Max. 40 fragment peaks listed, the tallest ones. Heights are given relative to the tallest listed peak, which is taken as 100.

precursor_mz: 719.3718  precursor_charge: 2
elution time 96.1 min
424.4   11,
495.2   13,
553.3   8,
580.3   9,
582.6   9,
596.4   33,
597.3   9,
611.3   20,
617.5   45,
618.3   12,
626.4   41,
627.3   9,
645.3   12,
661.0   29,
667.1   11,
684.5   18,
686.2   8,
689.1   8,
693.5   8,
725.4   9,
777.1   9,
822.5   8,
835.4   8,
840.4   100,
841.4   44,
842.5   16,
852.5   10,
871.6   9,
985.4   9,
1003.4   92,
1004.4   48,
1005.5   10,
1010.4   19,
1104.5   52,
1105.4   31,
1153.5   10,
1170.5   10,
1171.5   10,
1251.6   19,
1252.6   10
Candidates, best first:
* VSFTYDETAGVLK(+8.01), high
PTMs: a heavy SILAC label on K13
Precursor error: +0.8 ppm
Organism: Homo sapiens
Observed mass: 1436.729 Da
Marked peaks: 840.4: y8 | 1003.4: y9 | 1104.5: y10 | 1004.4: y9 M+1 | 617.5: y11-H2O^2 | 841.4: y8 M+1 | 626.4: y11^2 | 596.4: y6 | 1105.4: y10 M+1 | 1251.6: y11 | 495.2: y5 | 424.4: y4 | 1170.5: b11 | 1252.6: y11 M+1 | 1171.5: b11 M+1 | 725.4: y7 | 580.3: b5-H2O | 985.4: y9-H2O | 597.3: y6 M+1

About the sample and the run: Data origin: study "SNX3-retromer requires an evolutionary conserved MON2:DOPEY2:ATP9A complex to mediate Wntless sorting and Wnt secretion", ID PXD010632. The sample derives from Homo sapiens. The sample: strain: RPE-1; material: cell lysate; extract: GFP nanotrap immunoprecipitation; silac channels: GFP (light), GFP-SNX3 (medium), GFP-SNX12 (heavy). Cleaved with trypsin. The peptide ions were fragmented by CID; the mass spectrometer was LTQ Orbitrap Velos. Fragment tolerance: 0.5 m/z.